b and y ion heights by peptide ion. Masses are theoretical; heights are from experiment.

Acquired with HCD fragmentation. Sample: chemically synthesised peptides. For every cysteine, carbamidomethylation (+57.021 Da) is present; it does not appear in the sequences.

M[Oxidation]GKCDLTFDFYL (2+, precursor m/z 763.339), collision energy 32
132.102 / 55 "y1"
205.064 / 25 "b2"
295.165 / 758 "y2"
333.159 / 86 "b3"
361.154 / 52 "b6^2"
411.678 / 186 "b7^2"
442.234 / 27 "y3"
485.212 / 75 "b8^2"
493.190 / 65 "b4"
542.726 / 999 "b9^2"
608.217 / 119 "b5"
616.260 / 67 "b10^2"
721.301 / 315 "b6"
822.348 / 302 "b7"
969.417 / 122 "b8"
1084.444 / 612 "b9"
1231.512 / 192 "b10"

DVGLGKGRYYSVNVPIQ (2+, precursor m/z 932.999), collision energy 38
147.076 / 999 "y1"
215.103 / 399 "b2"
260.160 / 439 "y2"
272.124 / 736 "b3"
357.213 / 898 "y3"
385.208 / 83 "b4"
442.230 / 47 "b5"
456.282 / 58 "y4"
555.291 / 37 "b10^2"
570.325 / 26 "y5"
598.807 / 118 "b11^2"
648.341 / 96 "y11^2"
705.362 / 335 "b13^2"
740.899 / 73 "y13^2"
754.896 / 29 "b14^2"
783.447 / 112 "b8"
946.510 / 27 "b9"
1109.574 / 61 "b10"
1196.606 / 108 "b11"
1295.674 / 131 "y11"
1409.717 / 258 "b13"
1480.791 / 533 "y13"
1508.786 / 39 "b14"

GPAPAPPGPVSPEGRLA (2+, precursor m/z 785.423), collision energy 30
155.081 / 47 "b2"
226.119 / 63 "b3"
323.171 / 41 "b4"
394.208 / 86 "b5"
416.262 / 12 "y4"
463.259 / 11 "y9^2"
491.261 / 21 "b6"
540.296 / 29 "y11^2"
588.822 / 999 "y12^2"
624.341 / 24 "y13^2"
642.357 / 30 "y6"
645.336 / 13 "b8"
672.867 / 121 "y14^2"
729.389 / 30 "y7"
740.899 / 30 "b16^2"
925.510 / 31 "y9"
982.532 / 32 "y10"
1079.584 / 86 "y11"
1176.637 / 200 "y12"
1247.674 / 29 "y13"
1344.727 / 38 "y14"
1415.764 / 22 "y15"

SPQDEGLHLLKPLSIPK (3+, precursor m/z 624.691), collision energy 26
147.113 / 34 "y1"
185.092 / 347 "b2"
244.166 / 864 "y2"
313.151 / 58 "b3"
327.713 / 50 "y6^2"
357.250 / 19 "y3"
391.760 / 47 "y7^2"
428.178 / 153 "b4"
432.696 / 168 "b8^2"
444.282 / 16 "y4"
448.302 / 31 "y8^2"
489.238 / 181 "b9^2"
504.844 / 85 "y9^2"
545.780 / 90 "b10^2"
557.220 / 101 "b5"
573.374 / 122 "y10^2"
609.828 / 151 "b11^2"
629.916 / 16 "y11^2"
654.419 / 386 "y6"
658.427 / 314 "y12^2"
714.896 / 21 "b13^2"
722.948 / 356 "y13^2"
727.326 / 37 "b7"
758.412 / 69 "b14^2"
780.461 / 999 "y14^2"
782.513 / 133 "y7"
814.954 / 392 "b15^2"
844.491 / 960 "y15^2"
864.385 / 67 "b8"
893.017 / 99 "y16^2"
895.598 / 181 "y8"
977.469 / 46 "b9"
1008.682 / 56 "y9"
1090.553 / 145 "b10"
1218.648 / 40 "b11"

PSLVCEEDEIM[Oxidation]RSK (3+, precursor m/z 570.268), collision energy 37
147.113 / 999 "y1"
185.092 / 515 "b2"
234.145 / 140 "y2"
298.176 / 398 "b3"
390.246 / 134 "y3"
397.245 / 190 "b4"
537.281 / 212 "y4"
650.365 / 181 "y5"
656.779 / 302 "y10^2"
779.408 / 173 "y6"
806.371 / 201 "y13^2"
894.435 / 170 "y7"
1023.478 / 133 "y8"
1152.520 / 132 "y9"

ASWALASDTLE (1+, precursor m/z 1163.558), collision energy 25
159.076 / 11 "b2"
261.145 / 51 "y2"
345.156 / 292 "b3"
362.192 / 38 "y3"
416.193 / 875 "b4"
477.219 / 24 "y4"
529.277 / 957 "b5"
564.251 / 70 "y5"
600.314 / 999 "b6"
635.288 / 251 "y6"
687.346 / 281 "b7"
748.372 / 291 "y7"
802.373 / 255 "b8"
819.409 / 102 "y8"
903.421 / 721 "b9"
1005.489 / 85 "y9"
1016.505 / 206 "b10"

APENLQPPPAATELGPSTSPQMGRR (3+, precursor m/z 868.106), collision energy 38
169.097 / 329 "b2"
175.119 / 604 "y1"
298.140 / 201 "b3"
412.183 / 408 "b4"
525.267 / 277 "b5"
558.783 / 71 "y10^2"
587.293 / 128 "y11^2"
643.835 / 106 "y12^2"
653.325 / 93 "b6"
708.357 / 45 "y13^2"
744.393 / 48 "y6"
794.399 / 80 "y15^2"
878.444 / 336 "y17^2"
926.970 / 618 "y18^2"
975.497 / 999 "y19^2"
1096.068 / 66 "y21^2"
1116.558 / 93 "y10"
1173.579 / 144 "y11"
1217.611 / 41 "y23^2"
1286.663 / 87 "y12"
1755.881 / 39 "y17"

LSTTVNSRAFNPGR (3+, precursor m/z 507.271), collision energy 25
201.123 / 149 "b2"
329.193 / 18 "y3"
403.219 / 3 "b4"
409.225 / 4 "y7^2"
443.236 / 10 "y4"
452.741 / 22 "y8^2"
509.762 / 162 "y9^2"
559.297 / 219 "y10^2"
590.305 / 9 "y5"
609.821 / 368 "y11^2"
660.344 / 999 "y12^2"
661.342 / 171 "y6"
703.860 / 719 "y13^2"

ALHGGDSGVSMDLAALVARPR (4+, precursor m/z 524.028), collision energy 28
175.119 / 16 "y1"
185.128 / 11 "b2"
322.187 / 24 "b3"
348.159 / 24 "b8^2"
356.235 / 12 "y6^2"
391.753 / 53 "y7^2"
397.693 / 22 "b9^2"
404.901 / 18 "y11^3"
427.272 / 164 "y8^2"
428.273 / 9 "y3"
433.912 / 39 "y12^3"
441.209 / 63 "b10^2"
483.814 / 249 "y9^2"
541.327 / 799 "y10^2"
606.848 / 327 "y11^2"
638.289 / 24 "b7"
650.364 / 999 "y12^2"
695.311 / 412 "b8"
699.898 / 21 "y13^2"
728.409 / 25 "y14^2"
794.379 / 186 "b9"
881.411 / 68 "b10"

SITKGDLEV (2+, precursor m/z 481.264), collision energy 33
118.086 / 999 "y1"
201.123 / 403 "b2"
247.129 / 48 "y2"
302.171 / 74 "b3"
430.266 / 37 "b4"
487.287 / 223 "b5"
602.314 / 477 "b6"
660.356 / 88 "y6"
715.398 / 386 "b7"
761.404 / 575 "y7"
844.441 / 169 "b8"

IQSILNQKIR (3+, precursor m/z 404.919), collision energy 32
175.119 / 279 "y1"
242.150 / 134 "b2"
272.682 / 9 "y4^2"
288.203 / 204 "y2"
329.182 / 84 "b3"
329.703 / 185 "y5^2"
386.245 / 419 "y6^2"
416.298 / 256 "y3"
442.266 / 16 "b4"
442.787 / 104 "y7^2"
486.303 / 200 "y8^2"
544.357 / 341 "y4"
550.333 / 23 "y9^2"
658.399 / 931 "y5"
771.484 / 999 "y6"
884.568 / 161 "y7"
971.600 / 70 "y8"

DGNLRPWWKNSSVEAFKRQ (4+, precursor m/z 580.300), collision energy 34
147.076 / 999 "y1"
173.056 / 55 "b2"
216.140 / 51 "y3^2"
287.099 / 54 "b3"
289.674 / 46 "y4^2"
303.178 / 45 "y2"
325.193 / 86 "y5^2"
327.172 / 36 "b6^2"
389.714 / 28 "y6^2"
431.272 / 110 "y3"
431.902 / 30 "y11^3"
439.248 / 21 "y7^2"
482.764 / 25 "y8^2"
526.280 / 68 "y9^2"
556.284 / 119 "b5"
557.274 / 34 "b14^3"
578.341 / 146 "y4"
583.302 / 172 "y10^2"
588.306 / 26 "y14^3"
640.339 / 24 "y15^3"
647.349 / 78 "y11^2"
649.378 / 233 "y5"
678.034 / 36 "y16^3"
716.048 / 36 "y17^3"
721.352 / 24 "b12^2"
740.389 / 69 "y12^2"
778.421 / 171 "y6"
839.416 / 103 "b7"
877.489 / 54 "y7"
1025.495 / 81 "b8"
1165.596 / 22 "y10"

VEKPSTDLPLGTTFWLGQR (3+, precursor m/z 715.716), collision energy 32
175.119 / 293 "y1"
229.118 / 221 "b2"
303.178 / 87 "y2"
330.185 / 143 "y5^2"
357.213 / 70 "b3"
360.199 / 761 "y3"
379.190 / 128 "b7^2"
403.719 / 59 "y6^2"
435.732 / 100 "b8^2"
473.283 / 685 "y4"
484.258 / 174 "b9^2"
540.800 / 54 "b10^2"
569.311 / 46 "b11^2"
638.346 / 269 "y11^2"
642.346 / 413 "b6"
659.362 / 999 "y5"
757.373 / 399 "b7"
806.431 / 930 "y6"
870.457 / 775 "b8"
907.478 / 612 "y7"
1008.526 / 232 "y8"
1065.548 / 926 "y9"
1080.594 / 97 "b10"
1137.615 / 68 "b11"
1178.632 / 255 "y10"
1275.684 / 229 "y11"